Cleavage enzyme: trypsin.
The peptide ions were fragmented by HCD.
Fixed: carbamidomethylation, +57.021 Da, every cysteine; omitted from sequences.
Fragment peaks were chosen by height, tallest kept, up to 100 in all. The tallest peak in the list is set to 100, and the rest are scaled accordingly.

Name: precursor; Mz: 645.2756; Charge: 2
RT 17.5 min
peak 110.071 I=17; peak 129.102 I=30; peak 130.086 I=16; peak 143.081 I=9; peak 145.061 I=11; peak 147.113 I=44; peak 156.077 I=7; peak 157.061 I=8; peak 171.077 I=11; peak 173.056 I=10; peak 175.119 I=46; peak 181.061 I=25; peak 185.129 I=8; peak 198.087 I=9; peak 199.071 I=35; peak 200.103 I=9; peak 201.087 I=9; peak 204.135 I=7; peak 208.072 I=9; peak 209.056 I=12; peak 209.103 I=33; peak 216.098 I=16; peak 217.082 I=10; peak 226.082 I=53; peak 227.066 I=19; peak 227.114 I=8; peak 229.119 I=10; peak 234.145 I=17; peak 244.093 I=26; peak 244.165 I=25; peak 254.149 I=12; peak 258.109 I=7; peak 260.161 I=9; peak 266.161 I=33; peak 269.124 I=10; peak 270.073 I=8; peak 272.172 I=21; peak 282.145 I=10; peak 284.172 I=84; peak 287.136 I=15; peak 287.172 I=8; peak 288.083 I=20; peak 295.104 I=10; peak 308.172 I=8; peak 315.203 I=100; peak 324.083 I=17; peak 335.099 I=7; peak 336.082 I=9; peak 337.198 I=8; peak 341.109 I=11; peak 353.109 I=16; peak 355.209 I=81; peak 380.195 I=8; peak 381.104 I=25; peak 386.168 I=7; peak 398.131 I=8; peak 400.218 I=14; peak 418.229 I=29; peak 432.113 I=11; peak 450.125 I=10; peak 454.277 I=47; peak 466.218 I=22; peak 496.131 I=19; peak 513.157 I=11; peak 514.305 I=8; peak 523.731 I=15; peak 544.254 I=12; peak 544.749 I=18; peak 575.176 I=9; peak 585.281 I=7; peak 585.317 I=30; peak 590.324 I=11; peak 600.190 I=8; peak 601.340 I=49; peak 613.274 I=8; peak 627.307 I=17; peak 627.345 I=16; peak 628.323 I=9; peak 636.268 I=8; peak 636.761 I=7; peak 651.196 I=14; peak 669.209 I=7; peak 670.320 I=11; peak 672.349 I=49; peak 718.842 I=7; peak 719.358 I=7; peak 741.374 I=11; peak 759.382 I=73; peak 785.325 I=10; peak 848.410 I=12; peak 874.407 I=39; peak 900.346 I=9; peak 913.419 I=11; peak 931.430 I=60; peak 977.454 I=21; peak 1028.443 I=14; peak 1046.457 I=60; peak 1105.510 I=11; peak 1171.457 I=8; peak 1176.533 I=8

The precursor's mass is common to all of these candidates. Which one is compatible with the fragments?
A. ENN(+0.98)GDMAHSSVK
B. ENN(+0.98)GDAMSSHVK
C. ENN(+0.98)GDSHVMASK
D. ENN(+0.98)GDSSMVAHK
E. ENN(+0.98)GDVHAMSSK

D.

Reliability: 0.99
Peak annotations: {"imm H": 110.07, "y1-H2O": 129.10, "y1-NH3": 130.09, "int. N(+0.98)G-CO": 145.06, "y1": 147.11, "int. N(+0.98)G": 173.06, "int. AH": 209.10, "a2": 216.10, "b2-H2O": 226.08, "b2-NH3": 227.07, "b2": 244.09, "y2-H2O": 266.16, "y2": 284.17, "int. N(+0.98)GD": 288.08, "int. VAH": 308.17, "y3-H2O": 337.20, "b3-H2O": 341.11, "y3": 355.21, "y7++": 380.20, "b4-H2O": 398.13, "y4": 454.28, "y9++": 466.22, "b5-H2O": 513.16, "y10++": 523.73, "y5": 585.32, "b6-H2O": 600.19, "precursor-H2O++": 636.27, "precursor-NH3++": 636.76, "y6": 672.35, "y7-H2O": 741.37, "y7": 759.38, "y8": 874.41, "y9-H2O": 913.42, "y9": 931.43, "y10-H2O": 1028.44, "y10": 1046.46}